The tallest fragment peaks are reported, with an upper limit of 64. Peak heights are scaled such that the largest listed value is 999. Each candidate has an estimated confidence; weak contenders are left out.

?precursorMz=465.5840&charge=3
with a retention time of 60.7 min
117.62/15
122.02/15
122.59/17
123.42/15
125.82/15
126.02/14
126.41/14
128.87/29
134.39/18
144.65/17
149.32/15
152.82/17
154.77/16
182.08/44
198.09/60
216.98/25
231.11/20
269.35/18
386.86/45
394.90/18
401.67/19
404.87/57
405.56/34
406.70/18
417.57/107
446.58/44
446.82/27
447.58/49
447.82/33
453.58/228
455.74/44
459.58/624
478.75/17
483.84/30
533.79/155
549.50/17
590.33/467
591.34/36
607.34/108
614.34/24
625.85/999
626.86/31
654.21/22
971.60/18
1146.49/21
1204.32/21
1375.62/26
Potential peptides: {"GSALRPSTSRSLY": "90%"}
Calculated monoisotopic mass: 1393.7314 Da | Precursor error: -0.9 ppm | Explained intensity: 70% | Cleavages seen: 5 of 12 | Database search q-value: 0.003 | Protein's organism: Homo sapiens | Measured neutral mass: 1393.730 Da | Residues the ladder does not order: G1-S2, P6-L12
Peak annotations:
- y1, 182.08
- y8^2, 455.74
- y9^2, 533.79
- y10^2, 590.33
- y11^2, 625.85
- y11^3, 417.57
- b12^2, 607.34
- b3-18, 198.09
- prec-18^3, 459.58

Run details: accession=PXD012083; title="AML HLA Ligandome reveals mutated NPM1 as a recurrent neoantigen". The sample originates from Homo sapiens. The sample: material: peripheral blood mononuclear cells; clinical group: acute myeloid leukemia; extract: HLA-bound peptides (immunoprecipitation). The peptides were not produced by a protease digestion step. The fragments were produced by CID.